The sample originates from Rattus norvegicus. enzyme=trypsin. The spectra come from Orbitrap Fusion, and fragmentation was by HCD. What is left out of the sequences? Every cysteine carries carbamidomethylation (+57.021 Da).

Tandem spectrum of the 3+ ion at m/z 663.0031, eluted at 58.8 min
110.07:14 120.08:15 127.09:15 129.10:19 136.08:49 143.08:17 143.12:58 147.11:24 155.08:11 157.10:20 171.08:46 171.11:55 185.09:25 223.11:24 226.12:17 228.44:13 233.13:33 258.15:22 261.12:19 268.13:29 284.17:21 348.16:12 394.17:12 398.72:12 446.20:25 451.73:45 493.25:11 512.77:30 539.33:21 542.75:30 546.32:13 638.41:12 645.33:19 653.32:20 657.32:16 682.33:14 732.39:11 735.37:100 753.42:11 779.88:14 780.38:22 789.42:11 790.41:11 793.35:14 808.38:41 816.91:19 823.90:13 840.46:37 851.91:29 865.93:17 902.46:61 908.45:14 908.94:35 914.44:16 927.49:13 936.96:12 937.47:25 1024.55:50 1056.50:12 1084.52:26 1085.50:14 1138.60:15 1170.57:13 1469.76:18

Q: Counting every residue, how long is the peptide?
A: 19 amino acid residues.

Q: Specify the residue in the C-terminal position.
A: Lysine (K)

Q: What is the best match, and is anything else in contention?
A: AVSPYPSFNPSSDVAALHK, very high, 99%

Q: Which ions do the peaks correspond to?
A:
imm(H) 110.07
imm(F) 120.08
y1-H2O+ 129.10
imm(Y) 136.08
int. AA 143.08
a2+ 143.12
y1+ 147.11
int. SP-CO 157.10
b2+ 171.11
int. SP 185.09
int. PY-CO 233.13
b3+ 258.15
int. PY 261.12
y2+ 284.17
int. SPY 348.16
int. PSFN 446.20
y10++ 512.77
y5+ 539.33
y6+ 638.41
precursor-NH3+++ 657.32
y14++ 735.37
y7+ 753.42
y15-NH3++ 808.38
y15++ 816.91
y8+ 840.46
y17++ 908.94
y9+ 927.49
y10+ 1024.55
y11+ 1138.60
y14+ 1469.76